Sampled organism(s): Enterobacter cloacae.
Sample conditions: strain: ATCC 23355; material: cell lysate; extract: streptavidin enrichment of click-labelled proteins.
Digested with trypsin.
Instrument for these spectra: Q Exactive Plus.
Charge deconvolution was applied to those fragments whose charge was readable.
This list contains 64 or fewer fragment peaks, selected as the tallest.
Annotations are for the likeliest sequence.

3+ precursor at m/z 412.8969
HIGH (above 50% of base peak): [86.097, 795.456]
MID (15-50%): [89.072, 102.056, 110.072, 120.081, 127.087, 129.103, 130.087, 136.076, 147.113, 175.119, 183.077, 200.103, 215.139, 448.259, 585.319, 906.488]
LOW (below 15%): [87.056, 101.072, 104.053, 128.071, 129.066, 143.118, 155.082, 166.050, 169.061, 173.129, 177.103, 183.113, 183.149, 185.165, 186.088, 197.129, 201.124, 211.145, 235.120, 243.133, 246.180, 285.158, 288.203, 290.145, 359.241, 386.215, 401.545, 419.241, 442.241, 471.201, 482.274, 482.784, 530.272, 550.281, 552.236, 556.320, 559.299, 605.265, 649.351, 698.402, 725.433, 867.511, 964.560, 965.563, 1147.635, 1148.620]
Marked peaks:
147.113 y1
246.180 y2
448.259 y4
585.319 y5
698.402 y6
795.456 y7
200.103 b2
129.103 y1-18
130.087 y1-17
906.488 y8-18
1147.635 y10-18
1148.620 y10-17
183.077 b2-17
386.215 b7-18^2
183.149 int(PL-28)
211.145 int(PL)
215.139 int(IE-28)
243.133 int(IE)
419.241 int(PLHA)
550.281 int(PLHAM)
649.351 int(PLHAMV)
86.097 imm(L/I)
101.072 imm(Q)
102.056 imm(E)
104.053 imm(M)
110.072 imm(H)
What it could be:
1) AQIEPLHAMVK (99%)
Molecular formula: C55H93N15O15S | Precursor mass error: -0.6 ppm | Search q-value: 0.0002